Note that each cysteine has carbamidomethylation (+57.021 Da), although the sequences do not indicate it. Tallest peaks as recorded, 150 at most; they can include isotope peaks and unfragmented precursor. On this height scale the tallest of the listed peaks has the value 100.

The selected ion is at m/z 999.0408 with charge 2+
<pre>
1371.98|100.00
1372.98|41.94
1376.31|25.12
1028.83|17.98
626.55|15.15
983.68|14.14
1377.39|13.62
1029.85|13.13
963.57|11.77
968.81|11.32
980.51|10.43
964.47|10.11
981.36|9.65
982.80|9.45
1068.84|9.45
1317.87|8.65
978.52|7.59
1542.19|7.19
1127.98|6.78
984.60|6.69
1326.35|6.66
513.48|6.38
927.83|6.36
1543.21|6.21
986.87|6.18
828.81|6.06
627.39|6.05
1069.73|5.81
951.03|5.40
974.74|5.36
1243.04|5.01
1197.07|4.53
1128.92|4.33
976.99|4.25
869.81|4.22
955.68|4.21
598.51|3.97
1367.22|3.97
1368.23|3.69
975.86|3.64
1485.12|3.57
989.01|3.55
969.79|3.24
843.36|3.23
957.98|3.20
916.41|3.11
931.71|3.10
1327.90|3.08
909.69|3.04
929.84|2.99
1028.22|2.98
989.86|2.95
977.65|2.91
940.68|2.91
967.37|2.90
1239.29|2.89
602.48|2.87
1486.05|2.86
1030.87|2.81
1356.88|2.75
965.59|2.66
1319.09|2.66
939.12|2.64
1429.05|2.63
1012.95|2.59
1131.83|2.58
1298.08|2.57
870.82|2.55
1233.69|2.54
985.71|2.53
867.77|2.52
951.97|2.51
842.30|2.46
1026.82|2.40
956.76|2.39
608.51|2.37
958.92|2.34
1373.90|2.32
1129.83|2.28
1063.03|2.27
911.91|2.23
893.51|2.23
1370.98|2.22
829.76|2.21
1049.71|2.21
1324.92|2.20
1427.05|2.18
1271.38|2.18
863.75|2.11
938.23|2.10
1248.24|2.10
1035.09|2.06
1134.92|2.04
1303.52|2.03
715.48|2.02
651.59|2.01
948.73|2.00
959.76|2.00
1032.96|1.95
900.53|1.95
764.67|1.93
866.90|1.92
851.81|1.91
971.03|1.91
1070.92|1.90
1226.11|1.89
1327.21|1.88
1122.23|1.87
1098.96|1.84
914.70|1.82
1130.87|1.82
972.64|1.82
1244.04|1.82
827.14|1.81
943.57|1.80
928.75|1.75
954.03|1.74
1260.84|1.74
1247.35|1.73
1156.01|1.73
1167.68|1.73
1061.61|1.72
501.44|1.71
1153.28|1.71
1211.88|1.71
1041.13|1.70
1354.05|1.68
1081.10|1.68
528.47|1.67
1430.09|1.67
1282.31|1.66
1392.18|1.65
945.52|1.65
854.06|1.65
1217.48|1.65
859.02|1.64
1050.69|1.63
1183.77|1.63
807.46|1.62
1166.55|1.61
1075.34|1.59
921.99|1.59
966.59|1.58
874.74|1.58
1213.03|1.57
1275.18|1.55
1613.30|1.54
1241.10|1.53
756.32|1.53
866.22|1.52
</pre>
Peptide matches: {"AIEAAGIPFTYVITNAFAK": "near certain, 98%"}
PTMs: none | Monoisotopic mass: 1996.0670 Da | Matched intensity: 29% | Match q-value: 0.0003 | Measured neutral mass: 1996.067 Da | Order taken from the database: I2-G6, P8-T10, V12-I13, T14-K19
Assignments: 651.59 y6, 863.75 y8, 1026.82 y9, 1371.98 y12, 1485.12 y13, 963.57 y18++, 513.48 b6, 626.55 b7, 1134.92 b11, 608.51 b7-H2O, 598.51 a7, 627.39 b7 M+1, 1372.98 y12 M+1, 1486.05 y13 M+1

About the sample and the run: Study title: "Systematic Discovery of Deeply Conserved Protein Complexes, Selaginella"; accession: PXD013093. The analysed material came from Selaginella moellendorffii. The sample: run type: fraction series; material: green tissue; extract: native protein extract, size exclusion chromatography; fraction: SEC fraction 30. Peptides were produced with trypsin as the protease. The peptides were measured on Orbitrap Fusion Lumos. The fragment scans are low resolution (about ±0.5 m/z).